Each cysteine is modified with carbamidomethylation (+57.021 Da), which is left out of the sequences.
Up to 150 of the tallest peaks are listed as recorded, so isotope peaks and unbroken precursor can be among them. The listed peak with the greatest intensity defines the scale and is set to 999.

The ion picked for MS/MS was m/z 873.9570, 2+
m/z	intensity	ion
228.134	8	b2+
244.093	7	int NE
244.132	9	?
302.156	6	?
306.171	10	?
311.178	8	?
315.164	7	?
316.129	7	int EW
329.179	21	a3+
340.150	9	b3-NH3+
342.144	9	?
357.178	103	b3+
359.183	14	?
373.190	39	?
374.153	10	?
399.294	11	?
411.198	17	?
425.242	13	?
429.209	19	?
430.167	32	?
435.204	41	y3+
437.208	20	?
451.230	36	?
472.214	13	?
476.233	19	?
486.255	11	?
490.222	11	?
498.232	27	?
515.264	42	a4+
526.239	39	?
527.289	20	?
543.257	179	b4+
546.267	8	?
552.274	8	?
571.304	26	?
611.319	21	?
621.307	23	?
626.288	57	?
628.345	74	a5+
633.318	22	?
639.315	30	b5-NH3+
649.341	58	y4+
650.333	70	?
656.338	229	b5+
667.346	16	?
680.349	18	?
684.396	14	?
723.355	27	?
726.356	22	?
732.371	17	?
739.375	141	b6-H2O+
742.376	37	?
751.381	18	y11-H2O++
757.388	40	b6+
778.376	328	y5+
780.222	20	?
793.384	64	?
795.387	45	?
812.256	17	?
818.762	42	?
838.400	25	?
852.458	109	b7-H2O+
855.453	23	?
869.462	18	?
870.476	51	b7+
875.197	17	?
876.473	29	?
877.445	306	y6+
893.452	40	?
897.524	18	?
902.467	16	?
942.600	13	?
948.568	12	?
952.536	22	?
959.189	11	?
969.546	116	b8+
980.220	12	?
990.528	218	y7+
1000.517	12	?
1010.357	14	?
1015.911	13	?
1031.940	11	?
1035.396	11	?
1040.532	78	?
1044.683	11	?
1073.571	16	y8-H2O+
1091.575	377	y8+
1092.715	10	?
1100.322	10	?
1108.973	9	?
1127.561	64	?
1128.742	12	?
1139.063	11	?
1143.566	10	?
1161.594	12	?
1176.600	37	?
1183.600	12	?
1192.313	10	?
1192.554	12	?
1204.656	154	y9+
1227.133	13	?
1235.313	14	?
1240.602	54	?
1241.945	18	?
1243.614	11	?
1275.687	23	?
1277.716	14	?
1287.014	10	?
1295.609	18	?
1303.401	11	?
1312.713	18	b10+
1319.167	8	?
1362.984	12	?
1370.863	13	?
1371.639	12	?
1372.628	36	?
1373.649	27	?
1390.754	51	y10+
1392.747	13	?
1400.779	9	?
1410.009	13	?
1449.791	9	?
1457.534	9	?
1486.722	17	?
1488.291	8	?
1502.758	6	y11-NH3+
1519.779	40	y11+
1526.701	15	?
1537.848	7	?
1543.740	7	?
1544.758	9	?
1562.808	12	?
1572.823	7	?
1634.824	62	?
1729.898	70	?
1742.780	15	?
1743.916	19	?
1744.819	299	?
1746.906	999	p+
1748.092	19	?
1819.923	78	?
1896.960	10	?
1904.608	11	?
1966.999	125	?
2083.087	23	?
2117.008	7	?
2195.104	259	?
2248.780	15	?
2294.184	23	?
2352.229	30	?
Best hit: INEWLTLVEK[hydroxyisobutyryl]EMR
Conf.: 90%
Runners-up: n/a
PTMs: hydroxyisobutyrylation on K10
Precursor error: -1.6 ppm
Matched intensity: 55%
Cleavages seen: 9 of 12
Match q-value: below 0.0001
From protein: Cytoplasmic dynein 1 heavy chain 1 (Dync1h1, Q9JHU4)
Species: Mus musculus
Observed mass: 1745.899 Da
Residues the ladder does not order: I1-N2, E11-R13

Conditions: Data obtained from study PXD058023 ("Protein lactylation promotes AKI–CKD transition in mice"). The origin of the sample is Mus musculus. The sample: material: kidney. The sample was digested using trypsin. The mass spectrometer used for acquisition was timsTOF Pro. These are deconvoluted peaks, so an ion of higher charge, the precursor included, can appear at its 1+ m/z.